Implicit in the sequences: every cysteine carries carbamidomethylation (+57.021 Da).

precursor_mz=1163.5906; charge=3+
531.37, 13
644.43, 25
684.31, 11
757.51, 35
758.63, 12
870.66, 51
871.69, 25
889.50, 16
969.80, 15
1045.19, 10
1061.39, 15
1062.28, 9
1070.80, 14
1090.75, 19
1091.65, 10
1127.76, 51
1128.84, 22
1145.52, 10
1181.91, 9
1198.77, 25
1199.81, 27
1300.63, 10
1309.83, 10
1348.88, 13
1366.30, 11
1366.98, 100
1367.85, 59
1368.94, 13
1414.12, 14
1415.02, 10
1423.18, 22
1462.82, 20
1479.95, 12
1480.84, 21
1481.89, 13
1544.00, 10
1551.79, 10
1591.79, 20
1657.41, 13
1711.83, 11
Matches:
#1 DVLFLKDCVGSEVENACANPAAGTVILLENLR as its M+1 isotope (prob. 90%)
Formula: C150H247N41O50S2
Calculated monoisotopic mass: 3486.7487 Da
Matched intensity: 85%
Protein: Phosphoglycerate kinase 1 (Pgk1, P16617)
Protein's organism: Rattus norvegicus
Measured neutral mass: 3487.750 Da (M+1 peak)
Residues whose order the peaks leave open: D1-V9, G10-V13, N15-A18, P20-A21, N30-L31
Peak labels: {"531.37": "y4", "644.43": "y5", "757.51": "y6", "758.63": "y6 iso1", "870.66": "y7", "871.69": "y7 iso1", "969.80": "y8", "1061.39": "b19++", "1070.80": "y9", "1090.75": "b9", "1091.65": "b9 iso1", "1127.76": "y10", "1128.84": "y10 iso1", "1145.52": "b21++", "1198.77": "y11", "1199.81": "y23++", "1300.63": "b25-H2O++", "1309.83": "b25++", "1348.88": "y13-H2O", "1366.30": "b26++", "1366.98": "y13", "1367.85": "y13 iso1", "1423.18": "b27++", "1462.82": "b13", "1480.84": "y14", "1481.89": "y14 iso1", "1544.00": "b29++", "1591.79": "b14", "1657.41": "b31++"}

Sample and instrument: Species: Rattus norvegicus. Recorded for this sample: strain: Brown Norway; material: retina. Proteins were cut into peptides with trypsin. Instrument: LTQ Orbitrap Velos. Expect fragment mass errors of up to 0.5 m/z.